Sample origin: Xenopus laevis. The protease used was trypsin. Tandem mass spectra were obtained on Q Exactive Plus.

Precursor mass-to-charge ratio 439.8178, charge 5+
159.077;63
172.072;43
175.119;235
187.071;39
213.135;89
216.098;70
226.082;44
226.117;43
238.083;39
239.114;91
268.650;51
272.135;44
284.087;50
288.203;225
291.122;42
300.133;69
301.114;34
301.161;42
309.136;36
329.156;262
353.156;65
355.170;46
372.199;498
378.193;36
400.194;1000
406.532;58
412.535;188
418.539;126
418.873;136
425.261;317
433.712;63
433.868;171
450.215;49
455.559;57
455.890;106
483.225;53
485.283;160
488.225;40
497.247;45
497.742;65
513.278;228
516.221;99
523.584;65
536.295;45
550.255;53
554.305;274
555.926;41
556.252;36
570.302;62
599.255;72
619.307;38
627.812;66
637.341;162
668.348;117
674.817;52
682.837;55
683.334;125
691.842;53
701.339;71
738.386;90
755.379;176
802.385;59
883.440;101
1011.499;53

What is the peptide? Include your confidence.
- RDGALNGEQDKQQSNEHLR, 99%

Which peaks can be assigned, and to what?
175.12 is y1 +R; 288.20 is y2 +L; 425.26 is y3 +H; 213.14 is y3^2; 554.31 is y4 +E; 668.35 is y5 +N; 755.38 is y6 +S; 378.19 is y6^2; 883.44 is y7 +Q; 1011.50 is y8 +Q; 570.30 is y9^2 +K; 627.81 is y10^2 +D; 418.87 is y10^3; 691.84 is y11^2 +Q; 523.58 is y13^3 +GE; 272.14 is b2 +RD; 329.16 is b3 +G; 400.19 is b4 +A; 513.28 is b5 +L; 536.30 is y4-18; 268.65 is y4-18^2; 433.71 is y7-17^2; 497.25 is y8-18^2; 497.74 is y8-17^2; 682.84 is y11-18^2; 683.33 is y11-17^2; 301.16 is a3; 372.20 is a4; 485.28 is a5; 159.08 is int(GE-28); 172.07 is int(NG); 187.07 is int(GE); 216.10 is int(QS); 301.11 is int(NGE)

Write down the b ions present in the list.
b2, b3, b4 and b5.

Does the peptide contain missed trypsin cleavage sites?
Total missed: 2 (after R1 and K11).

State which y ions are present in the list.
y1, y2, y3, y4, y5, y6, y7, y8, y9, y10, y11 and y13.